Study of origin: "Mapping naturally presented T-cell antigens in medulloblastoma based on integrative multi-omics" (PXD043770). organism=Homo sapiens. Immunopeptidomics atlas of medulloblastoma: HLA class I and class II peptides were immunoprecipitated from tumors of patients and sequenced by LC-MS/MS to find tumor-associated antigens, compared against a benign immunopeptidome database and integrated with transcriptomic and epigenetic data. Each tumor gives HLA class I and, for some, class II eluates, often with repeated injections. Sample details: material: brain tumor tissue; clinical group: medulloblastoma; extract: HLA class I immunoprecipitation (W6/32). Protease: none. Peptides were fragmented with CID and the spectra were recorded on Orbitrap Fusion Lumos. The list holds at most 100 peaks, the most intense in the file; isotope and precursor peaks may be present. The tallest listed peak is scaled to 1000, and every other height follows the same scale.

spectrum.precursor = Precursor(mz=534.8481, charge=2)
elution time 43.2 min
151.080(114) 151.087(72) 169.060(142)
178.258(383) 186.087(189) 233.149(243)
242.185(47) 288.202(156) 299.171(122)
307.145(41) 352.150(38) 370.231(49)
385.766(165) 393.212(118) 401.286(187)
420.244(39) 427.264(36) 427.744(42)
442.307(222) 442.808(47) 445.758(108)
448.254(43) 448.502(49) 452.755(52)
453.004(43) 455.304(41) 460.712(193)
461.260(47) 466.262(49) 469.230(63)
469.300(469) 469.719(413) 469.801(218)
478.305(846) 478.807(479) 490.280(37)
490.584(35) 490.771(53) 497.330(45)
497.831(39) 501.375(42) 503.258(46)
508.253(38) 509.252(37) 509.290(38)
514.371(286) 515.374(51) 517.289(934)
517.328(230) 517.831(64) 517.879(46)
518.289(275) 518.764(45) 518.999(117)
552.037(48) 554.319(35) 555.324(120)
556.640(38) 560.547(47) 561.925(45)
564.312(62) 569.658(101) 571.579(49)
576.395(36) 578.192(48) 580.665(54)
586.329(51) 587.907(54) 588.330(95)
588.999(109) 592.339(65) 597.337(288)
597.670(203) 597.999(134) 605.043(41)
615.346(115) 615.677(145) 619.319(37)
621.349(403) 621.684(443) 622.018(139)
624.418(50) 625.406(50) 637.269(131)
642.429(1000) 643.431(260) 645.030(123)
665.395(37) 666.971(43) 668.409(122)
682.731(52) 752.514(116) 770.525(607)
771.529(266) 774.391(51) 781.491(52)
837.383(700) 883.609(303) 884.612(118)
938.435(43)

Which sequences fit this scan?
#1 GQIKQIIRI (90%)
#2 ANLKQIRLI (5%)
More than one sequence is compatible with the scan.

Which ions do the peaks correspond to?
y2 = 288.202, y3 = 401.286, y4 = 514.371, y5 = 642.429, y6 = 770.525, y6++ = 385.766, y7 = 883.609, y7++ = 442.307, b2 = 186.087, b3 = 299.171, b4 = 427.264, b5 = 555.324, b6 = 668.409, b7 = 781.491, b8++ = 469.300, y5-NH3 = 625.406, b2-NH3 = 169.060, y7++ isotope = 442.808, b8++ isotope = 469.801, y4 isotope = 515.374, y5 isotope = 643.431, y6 isotope = 771.529, y7 isotope = 884.612

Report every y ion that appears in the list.
y2, y3, y4, y5, y6 and y7.